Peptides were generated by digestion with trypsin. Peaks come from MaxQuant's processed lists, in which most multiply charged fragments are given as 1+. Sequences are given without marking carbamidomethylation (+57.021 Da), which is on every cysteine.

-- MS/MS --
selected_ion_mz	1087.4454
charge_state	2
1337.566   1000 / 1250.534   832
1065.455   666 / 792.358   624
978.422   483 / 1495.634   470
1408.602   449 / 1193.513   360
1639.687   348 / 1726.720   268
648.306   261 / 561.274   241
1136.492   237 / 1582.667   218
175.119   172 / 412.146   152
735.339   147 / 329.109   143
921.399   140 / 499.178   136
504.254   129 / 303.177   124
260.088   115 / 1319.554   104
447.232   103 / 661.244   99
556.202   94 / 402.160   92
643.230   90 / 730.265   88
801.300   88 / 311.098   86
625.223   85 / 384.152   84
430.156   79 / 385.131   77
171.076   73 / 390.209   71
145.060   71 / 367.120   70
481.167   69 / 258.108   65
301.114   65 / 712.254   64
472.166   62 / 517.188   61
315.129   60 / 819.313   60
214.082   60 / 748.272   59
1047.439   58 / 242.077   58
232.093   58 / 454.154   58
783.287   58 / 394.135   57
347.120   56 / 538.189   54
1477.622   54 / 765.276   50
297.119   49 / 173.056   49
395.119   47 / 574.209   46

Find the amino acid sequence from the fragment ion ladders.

Charge 2+ and m/z 1087.4454 put the neutral mass of the precursor at 2172.876 Da.

y series, read from the C-terminus, starting from water plus a proton (19.018):
y1 175.119: +156.101 = R
y ion 303.177: +128.058 = possibly Q, or A + G
y ion 390.209: +87.032 = S
y ion 447.232: +57.023 = G
y ion 504.254: +57.022 = G
y ion 561.274: +57.020 = G
y ion 648.306: +87.032 = S
y ion 735.339: +87.033 = S
y ion 792.358: +57.019 = G
y ion 921.399: +129.041 = E
y ion 978.422: +57.023 = G
y ion 1065.455: +87.033 = S
y ion 1136.492: +71.037 = A
y ion 1193.513: +57.021 = G
y ion 1250.534: +57.021 = G
y ion 1337.566: +87.032 = S
y ion 1408.602: +71.036 = A
y ion 1495.634: +87.032 = S
y ion 1582.667: +87.033 = S
y ion 1639.687: +57.020 = G
y ion 1726.720: +87.033 = S
From the last y ion up to MH+: 447.16 = an unassigned stretch

Reading the b ions from the N-terminus, with a proton (1.007) as the start:
b2 173.056: +172.049 = possibly D + G
b3 260.088: +87.032 = S
b4 347.120: +87.032 = S

From b 347.120, y 1726.720 and the neutral mass: 101.05 = T

Putting the steps together: {172.049}SSTSGSSASGGASGEGSSGGGS{128.058}R. This is not a full sequence.

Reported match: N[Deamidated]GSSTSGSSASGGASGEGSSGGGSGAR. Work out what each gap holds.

172.049 Da is N[Deamidated]G, whose residues add up to 172.048.
128.058 Da is GA, whose residues add up to 128.059.
Calculated mass 2172.875 Da; observed 2172.876 Da.

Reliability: 98%
Fragment matches:
145.060 a2
173.056 b2
175.119 y1
232.093 a3
242.077 b3-H2O
260.088 b3
303.177 y3
329.109 b4-H2O
347.120 b4
390.209 y4
430.156 b5-H2O
447.232 y5
504.254 y6
517.188 b6-H2O
561.274 y7
574.209 b7-H2O
648.306 y8
661.244 b8-H2O
735.339 y9
748.272 b9-H2O
792.358 y10
819.313 b10-H2O
921.399 y11
978.422 y12
1047.439 y13-H2O
1065.455 y13
1136.492 y14
1193.513 y15
1250.534 y16
1319.554 y17-H2O
1337.566 y17
1408.602 y18
1477.622 y19-H2O
1495.634 y19
1582.667 y20
1639.687 y21
1726.720 y22